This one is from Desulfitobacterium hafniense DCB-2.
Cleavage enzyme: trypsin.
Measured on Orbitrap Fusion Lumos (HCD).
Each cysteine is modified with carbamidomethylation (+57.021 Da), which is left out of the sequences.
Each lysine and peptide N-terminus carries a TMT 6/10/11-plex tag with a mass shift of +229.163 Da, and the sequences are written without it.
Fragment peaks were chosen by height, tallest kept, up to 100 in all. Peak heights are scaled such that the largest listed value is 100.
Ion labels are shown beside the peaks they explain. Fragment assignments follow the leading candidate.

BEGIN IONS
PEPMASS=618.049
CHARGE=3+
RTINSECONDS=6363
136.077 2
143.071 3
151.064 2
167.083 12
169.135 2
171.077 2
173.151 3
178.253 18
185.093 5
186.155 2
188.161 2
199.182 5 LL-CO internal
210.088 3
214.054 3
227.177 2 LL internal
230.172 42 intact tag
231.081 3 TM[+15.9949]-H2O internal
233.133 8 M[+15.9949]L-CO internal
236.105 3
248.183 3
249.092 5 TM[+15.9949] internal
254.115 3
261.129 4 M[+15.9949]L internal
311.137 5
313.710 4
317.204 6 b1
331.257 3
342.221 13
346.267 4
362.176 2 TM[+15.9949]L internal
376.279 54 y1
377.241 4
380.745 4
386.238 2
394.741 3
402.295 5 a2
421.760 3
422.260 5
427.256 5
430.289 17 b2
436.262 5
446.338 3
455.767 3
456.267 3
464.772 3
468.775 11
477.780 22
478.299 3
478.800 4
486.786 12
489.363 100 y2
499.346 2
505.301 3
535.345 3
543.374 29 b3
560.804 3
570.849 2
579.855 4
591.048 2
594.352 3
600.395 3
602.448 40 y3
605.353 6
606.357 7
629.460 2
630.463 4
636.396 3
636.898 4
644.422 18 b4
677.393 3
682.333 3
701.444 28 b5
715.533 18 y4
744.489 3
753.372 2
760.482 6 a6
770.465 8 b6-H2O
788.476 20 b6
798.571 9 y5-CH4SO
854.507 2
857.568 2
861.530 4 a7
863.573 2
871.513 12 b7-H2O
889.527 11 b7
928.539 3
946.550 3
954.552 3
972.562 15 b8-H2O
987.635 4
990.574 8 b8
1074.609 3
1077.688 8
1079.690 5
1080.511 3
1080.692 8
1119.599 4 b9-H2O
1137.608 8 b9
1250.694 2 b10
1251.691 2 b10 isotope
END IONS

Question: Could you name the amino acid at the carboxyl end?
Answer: K = lysine.

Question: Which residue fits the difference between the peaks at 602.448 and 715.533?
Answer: Observed difference: 113.085. Matching residue: leucine or isoleucine (L/I). Residue mass: 113.084.

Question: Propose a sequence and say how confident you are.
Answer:
* SLLTGSTTM[+15.9949]LILK, 99%

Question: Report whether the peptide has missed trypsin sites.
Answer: No.

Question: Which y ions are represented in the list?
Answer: y1, y2, y3 and y4.

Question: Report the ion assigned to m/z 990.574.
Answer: The annotation at m/z 990.574 is b8, which stands for the first 8 residues (SLLTGSTT), charge 1+.